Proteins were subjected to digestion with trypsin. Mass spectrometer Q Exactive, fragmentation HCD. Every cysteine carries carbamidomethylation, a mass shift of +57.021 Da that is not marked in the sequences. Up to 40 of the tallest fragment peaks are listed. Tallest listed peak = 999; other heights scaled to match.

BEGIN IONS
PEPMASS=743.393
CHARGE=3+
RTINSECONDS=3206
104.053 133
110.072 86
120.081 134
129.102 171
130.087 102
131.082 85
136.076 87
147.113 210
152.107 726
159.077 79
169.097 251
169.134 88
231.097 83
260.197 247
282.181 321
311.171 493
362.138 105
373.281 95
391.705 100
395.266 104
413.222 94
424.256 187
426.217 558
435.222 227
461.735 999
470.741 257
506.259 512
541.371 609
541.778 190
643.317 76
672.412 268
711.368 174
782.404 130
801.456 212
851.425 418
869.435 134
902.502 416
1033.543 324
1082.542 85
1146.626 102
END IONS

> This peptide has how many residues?
21 residues.

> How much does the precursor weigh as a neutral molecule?
That works out to 2227.157 Da: (m/z − 1.00728) × 3.

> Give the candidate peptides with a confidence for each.
NK[+68.0262]ITDAASAAALMTEMPAIIK (high)

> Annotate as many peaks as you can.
[(104.05, "imm(M)"), (129.10, "y1-H2O"), (130.09, "y1-NH3"), (131.08, "internal AS-CO"), (147.11, "y1"), (159.08, "internal AS"), (169.10, "internal PA"), (231.10, "internal TE"), (260.20, "y2"), (282.18, "internal PAI"), (311.17, "b2"), (362.14, "internal MTE"), (373.28, "y3"), (391.71, "b7^2+"), (395.27, "internal PAII"), (413.22, "internal MPAI"), (424.26, "b3"), (426.22, "b8-H2O^2+"), (435.22, "b8^2+"), (461.74, "b9-H2O^2+"), (470.74, "b9^2+"), (506.26, "b10^2+"), (541.37, "y5"), (541.78, "b11^2+"), (672.41, "y6"), (711.37, "b6"), (782.40, "b7"), (801.46, "y7"), (851.43, "b8-H2O"), (869.44, "b8"), (902.50, "y8"), (1033.54, "y9"), (1082.54, "b11"), (1146.63, "y10")]

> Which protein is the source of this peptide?
Protein YffB (yffB, P24178), residues 71 to 91.

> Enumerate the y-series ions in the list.
y1, y2, y3, y5, y6, y7, y8, y9 and y10.

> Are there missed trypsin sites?
Count: 0.

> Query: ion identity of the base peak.
The identity of the m/z 461.735 peak is b9-H2O^2+: the first 9 residues (NKITDAASA), charge 2+ after loss of water.